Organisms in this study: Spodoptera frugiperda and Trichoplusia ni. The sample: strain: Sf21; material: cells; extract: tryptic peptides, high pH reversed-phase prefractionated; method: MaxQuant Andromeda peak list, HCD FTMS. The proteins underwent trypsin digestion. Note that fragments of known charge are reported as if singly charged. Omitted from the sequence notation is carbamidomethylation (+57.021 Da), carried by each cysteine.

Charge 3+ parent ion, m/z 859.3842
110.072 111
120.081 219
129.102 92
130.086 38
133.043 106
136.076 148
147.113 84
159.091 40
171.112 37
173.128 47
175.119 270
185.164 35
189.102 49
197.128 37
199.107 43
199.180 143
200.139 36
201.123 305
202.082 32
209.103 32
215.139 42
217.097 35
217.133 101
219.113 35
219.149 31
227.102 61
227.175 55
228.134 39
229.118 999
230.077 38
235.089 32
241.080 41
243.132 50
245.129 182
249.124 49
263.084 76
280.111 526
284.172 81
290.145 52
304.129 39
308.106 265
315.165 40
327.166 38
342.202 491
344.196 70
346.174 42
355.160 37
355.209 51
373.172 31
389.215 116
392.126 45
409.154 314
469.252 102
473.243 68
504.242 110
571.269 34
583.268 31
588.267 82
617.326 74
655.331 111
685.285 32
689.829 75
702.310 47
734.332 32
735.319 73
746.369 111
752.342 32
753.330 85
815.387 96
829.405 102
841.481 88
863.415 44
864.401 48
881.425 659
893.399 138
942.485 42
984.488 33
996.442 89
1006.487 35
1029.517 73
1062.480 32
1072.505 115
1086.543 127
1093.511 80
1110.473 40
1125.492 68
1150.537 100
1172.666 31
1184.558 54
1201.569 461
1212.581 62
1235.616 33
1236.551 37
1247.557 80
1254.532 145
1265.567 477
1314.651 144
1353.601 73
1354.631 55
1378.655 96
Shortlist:
1. CFTPFVEDNLVEEDPEWNAHK: very strong
Molecular formula: C115H162N28O38S
Calculated mass: 2575.1326 Da
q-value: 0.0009
Protein: Serine/threonine-protein kinase ATR (LOC118264610, A0A9R0CY26)
Order not shown by the fragments: C1-F2, P4-V6, E7-L10, P15-E16
Ion assignments: y(1) = 147.113 | y(2) = 284.172 | y(3) = 355.209 | y(4) = 469.252 | y(5) = 655.331 | y(7) = 881.425 | y(8) = 996.442 | y(9) = 1125.492 | y(10) = 1254.532 | y(11) = 1353.601 | b(2) = 308.106 | b(3) = 409.154 | b(6) = 752.342 | y(1)-H2O = 129.102 | y(1)-NH3 = 130.086 | y(7)-H2O = 863.415 | y(7)-NH3 = 864.401 | b(6)-H2O = 734.332 | a(1) = 133.043 | a(2) = 280.111 | int LVE = 342.202 | int PFV = 344.196 | int FTP = 346.174 | int PFVE = 473.243 | int PFVED = 588.267 | int PFVEDN = 702.310 | int PEWNAH = 735.319 | immonium H = 110.072 | immonium F = 120.081 | immonium W = 159.091